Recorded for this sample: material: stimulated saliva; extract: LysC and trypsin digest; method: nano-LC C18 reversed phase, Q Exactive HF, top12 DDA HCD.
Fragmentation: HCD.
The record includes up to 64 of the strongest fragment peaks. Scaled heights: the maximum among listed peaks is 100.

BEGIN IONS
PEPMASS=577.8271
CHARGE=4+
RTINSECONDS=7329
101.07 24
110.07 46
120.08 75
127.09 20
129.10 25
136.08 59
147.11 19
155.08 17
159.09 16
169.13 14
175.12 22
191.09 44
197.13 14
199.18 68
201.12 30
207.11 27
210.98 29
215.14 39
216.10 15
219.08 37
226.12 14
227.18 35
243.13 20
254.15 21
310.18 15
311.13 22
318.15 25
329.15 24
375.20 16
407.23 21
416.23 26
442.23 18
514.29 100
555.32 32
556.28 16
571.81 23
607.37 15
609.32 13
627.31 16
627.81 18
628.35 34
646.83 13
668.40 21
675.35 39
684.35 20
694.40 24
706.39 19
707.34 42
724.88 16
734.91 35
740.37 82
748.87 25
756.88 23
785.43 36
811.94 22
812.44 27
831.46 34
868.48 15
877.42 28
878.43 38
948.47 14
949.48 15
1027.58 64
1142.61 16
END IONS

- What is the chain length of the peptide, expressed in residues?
  22 amino acid residues.

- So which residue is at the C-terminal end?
  Valine (V)

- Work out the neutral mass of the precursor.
  2307.279 Da, which is the difference m/z − 1.00728 multiplied by 4.

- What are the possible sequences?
  LLEAQIATGGVIDPVHSHRVPV
Confidence: 0.99
Alternative assignments: none close

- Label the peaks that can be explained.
  y2 215.14 | y5 607.37 | y6 694.40 | y7 831.46 | y7^2 416.23 | y9 1027.58 | y9^2 514.29 | y10 1142.61 | y10^2 571.81 | y11^2 628.35 | y13^2 706.39 | y14^2 734.91 | y15^2 785.43 | b2 227.18 | b5 555.32 | b6 668.40 | y2-H2O 197.13 | y7-H2O^2 407.23 | y16-H2O^2 811.94 | y16-NH3^2 812.44 | y17-H2O^2 868.48 | a2 199.18 | int TGG 216.10 | int LE 243.13 | int EAQ-H2O 311.13 | int EAQ 329.15 | int LEAQ 442.23 | imm(Q) 101.07 | imm(H) 110.07

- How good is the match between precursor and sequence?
  Theory gives m/z 577.8248; the error is then +4.1 ppm.

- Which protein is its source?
  Plectin (PLEC, Q15149), residues 2942 to 2963 (other genes whose proteins hold it: 1).